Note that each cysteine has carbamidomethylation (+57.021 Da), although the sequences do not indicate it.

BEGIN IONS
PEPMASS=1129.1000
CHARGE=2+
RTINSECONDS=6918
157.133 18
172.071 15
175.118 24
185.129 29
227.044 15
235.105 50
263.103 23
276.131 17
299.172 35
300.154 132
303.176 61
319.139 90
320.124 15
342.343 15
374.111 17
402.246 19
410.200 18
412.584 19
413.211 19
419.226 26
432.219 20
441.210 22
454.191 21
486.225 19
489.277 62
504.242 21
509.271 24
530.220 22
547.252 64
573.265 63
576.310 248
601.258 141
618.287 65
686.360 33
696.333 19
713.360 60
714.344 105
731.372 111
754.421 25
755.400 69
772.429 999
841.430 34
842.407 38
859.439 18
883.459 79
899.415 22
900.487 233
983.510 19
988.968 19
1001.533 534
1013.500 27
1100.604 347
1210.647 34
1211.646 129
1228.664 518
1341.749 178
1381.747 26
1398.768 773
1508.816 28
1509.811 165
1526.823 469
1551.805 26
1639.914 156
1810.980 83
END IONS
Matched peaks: 175.12 y1; 303.18 y2; 402.25 y3; 489.28 y4; 576.31 y5; 772.43 y7; 900.49 y8; 1001.53 y9; 1100.60 y10; 1228.66 y11; 1341.75 y12; 1398.77 y13; 1526.82 y14; 1639.91 y15; 1810.98 y17; 185.13 b2; 300.15 b3; 504.24 b5; 618.29 b6; 731.37 b7; 859.44 b8; 754.42 y7-H2O; 755.40 y7-NH3; 883.46 y8-NH3; 1210.65 y11-H2O; 1211.65 y11-NH3; 1381.75 y13-NH3; 1508.82 y14-H2O; 1509.81 y14-NH3; 601.26 b6-NH3; 713.36 b7-H2O; 714.34 b7-NH3; 842.41 b8-NH3; 899.42 b9-NH3; 157.13 a2; 172.07 internal GN; 235.11 internal DF-CO; 263.10 internal DF; 299.17 internal LQG; 319.14 internal FGN; 320.12 internal DFG; 413.21 internal GNLQ
Call: ALDFGNLQGLQVTQPVSSVQR, very strong, 99%
Elemental formula: C98H161N29O32; Share of listed intensity explained: 92%; Protein's organism: Mytilus edulis; Residues whose order the peaks leave open: A1-L2, P15-V16

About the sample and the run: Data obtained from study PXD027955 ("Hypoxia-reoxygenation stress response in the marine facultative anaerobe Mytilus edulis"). Taxonomy: Mytilus edulis. Conditions of this sample: material: digestive gland mitochondria; extract: phosphoprotein enrichment; treatment: normoxic control. The sample was digested using trypsin. Instrument | Q Exactive.